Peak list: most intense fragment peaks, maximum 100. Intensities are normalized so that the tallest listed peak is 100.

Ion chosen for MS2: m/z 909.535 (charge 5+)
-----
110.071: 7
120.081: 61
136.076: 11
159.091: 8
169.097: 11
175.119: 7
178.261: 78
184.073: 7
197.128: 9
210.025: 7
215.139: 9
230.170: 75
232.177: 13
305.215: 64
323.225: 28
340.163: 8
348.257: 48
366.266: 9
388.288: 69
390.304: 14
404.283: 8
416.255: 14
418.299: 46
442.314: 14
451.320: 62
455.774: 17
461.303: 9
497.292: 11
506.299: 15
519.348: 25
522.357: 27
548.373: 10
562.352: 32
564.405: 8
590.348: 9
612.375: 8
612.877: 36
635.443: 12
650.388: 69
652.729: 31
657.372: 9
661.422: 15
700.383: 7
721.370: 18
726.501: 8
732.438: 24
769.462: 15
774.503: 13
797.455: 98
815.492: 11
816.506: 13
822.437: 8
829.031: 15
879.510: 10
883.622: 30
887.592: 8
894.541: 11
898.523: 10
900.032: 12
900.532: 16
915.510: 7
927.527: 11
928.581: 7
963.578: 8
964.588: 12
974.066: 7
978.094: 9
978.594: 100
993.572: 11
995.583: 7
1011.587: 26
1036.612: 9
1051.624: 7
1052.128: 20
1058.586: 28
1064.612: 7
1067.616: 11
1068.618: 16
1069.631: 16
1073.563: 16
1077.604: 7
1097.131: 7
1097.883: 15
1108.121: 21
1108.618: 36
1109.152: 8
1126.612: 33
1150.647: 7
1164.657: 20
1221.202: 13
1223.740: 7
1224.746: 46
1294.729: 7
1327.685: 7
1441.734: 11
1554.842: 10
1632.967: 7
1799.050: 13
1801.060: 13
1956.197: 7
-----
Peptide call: (tmtpro)-LTMFLTDSNNIK(tmtpro)EVLLFPAMK(tmtpro)PEDK(tmtpro)K(tmtpro)
Estimated confidence: almost certain, 99%
Mods: a TMTpro tag on the N-terminus, a TMTpro tag on K12, a TMTpro tag on K21, a TMTpro tag on K25 and a TMTpro tag on K26
Theoretical neutral mass: 4542.6276 Da
Explained intensity: 55%
Organism: Mus musculus
Observed mass: 4542.639 Da
Residues the ladder does not order: L5-T6, S8-N9, I11-E13, P18-A19, P22-D24
Interpreted peaks: F immonium = 120.08; PA internal = 169.10; LT-H2O internal = 197.13; LT internal = 215.14; whole tag = 305.22; a1+ = 390.30; b1+ = 418.30; y2++ = 442.31; y1+ = 451.32; b2+ = 519.35; K(tmtpro)E internal = 562.35; y5++ = 612.88; b3+ = 650.39; y9+++ = 652.73; K(tmtpro)EV internal = 661.42; PAMK(tmtpro) internal = 732.44; a4+ = 769.46; IK(tmtpro)EV internal = 774.50; b4+ = 797.46; y6++ = 829.03; y2+ = 883.62; y7++ = 894.54; y9++ = 978.59; b6-H2O+ = 993.57; b6+ = 1011.59; y10++ = 1052.13; b13++ = 1058.59; b14++ = 1108.12; b14++ iso1 = 1108.62; b7+ = 1126.61; b15++ = 1164.66; b16++ = 1221.20; y5+ = 1224.75; b17++ = 1294.73; b9+ = 1327.69; b10+ = 1441.73; y9+ = 1956.20

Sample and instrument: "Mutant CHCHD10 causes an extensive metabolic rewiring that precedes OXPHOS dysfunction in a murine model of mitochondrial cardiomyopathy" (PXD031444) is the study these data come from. Species sampled: Mus musculus. Sample conditions: material: heart. Digested with trypsin. Peptides were fragmented with HCD and the spectra were recorded on Orbitrap Fusion Lumos.